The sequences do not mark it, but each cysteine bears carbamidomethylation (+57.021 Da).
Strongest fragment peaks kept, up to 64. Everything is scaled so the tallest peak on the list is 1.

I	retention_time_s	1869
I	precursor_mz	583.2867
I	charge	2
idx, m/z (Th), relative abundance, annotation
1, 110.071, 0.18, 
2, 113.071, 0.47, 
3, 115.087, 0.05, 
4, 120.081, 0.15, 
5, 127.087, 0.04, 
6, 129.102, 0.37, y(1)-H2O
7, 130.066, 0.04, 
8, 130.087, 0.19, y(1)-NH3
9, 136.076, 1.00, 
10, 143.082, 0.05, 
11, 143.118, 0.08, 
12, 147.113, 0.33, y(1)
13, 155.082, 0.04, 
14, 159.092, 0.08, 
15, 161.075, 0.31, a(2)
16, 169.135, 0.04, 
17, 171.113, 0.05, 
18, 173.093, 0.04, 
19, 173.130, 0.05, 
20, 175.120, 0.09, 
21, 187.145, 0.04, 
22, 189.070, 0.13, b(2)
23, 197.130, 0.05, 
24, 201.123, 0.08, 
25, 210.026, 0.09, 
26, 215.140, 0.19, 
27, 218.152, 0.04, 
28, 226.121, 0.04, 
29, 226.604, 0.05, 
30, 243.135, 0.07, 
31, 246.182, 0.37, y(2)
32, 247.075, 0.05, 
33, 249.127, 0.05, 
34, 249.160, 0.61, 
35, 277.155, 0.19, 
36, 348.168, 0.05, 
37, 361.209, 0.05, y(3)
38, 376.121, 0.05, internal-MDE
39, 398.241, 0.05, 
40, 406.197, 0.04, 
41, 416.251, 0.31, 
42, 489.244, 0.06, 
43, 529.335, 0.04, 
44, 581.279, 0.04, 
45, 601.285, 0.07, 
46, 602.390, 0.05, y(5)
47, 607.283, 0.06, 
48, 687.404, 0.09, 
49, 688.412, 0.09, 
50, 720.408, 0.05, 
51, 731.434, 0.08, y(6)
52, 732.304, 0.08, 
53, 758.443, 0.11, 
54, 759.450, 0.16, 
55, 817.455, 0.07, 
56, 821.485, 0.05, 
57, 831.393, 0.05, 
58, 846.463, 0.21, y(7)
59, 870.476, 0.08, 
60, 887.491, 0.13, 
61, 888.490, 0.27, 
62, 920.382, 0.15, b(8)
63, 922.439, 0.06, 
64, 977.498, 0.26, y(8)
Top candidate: GMMDELKDVK, 0.99
Mods: none; Chemical formula: C48H84N12O17S2; Calculated mass: 1164.5519 Da; Precursor error: +6.0 ppm; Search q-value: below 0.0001; Measured neutral mass: 1164.559 Da
Looks chimeric with: YLEAGTLPTAK (2+), giving y(2) 218.15, b(2) 277.16, b(3) 406.20, y(4) 416.25, y(5) 529.34, y(7) 687.40, y(8) 758.44, y(9) 887.49

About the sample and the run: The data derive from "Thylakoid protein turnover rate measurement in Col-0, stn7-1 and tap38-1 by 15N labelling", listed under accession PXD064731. The sample derives from Arabidopsis thaliana. The study asks how state transitions affect thylakoid protein turnover in Arabidopsis. In vivo 15N labelling was used to measure turnover rates in wild type Col-0 and in stn7-1 and tap38-1 knockout mutants, which are locked in State I and State II respectively. Only two wild-type runs, at labelling time points T0 and T1, are present here. The protease here was trypsin. Instrument used: Orbitrap Exploris 240. Fragmentation used: HCD.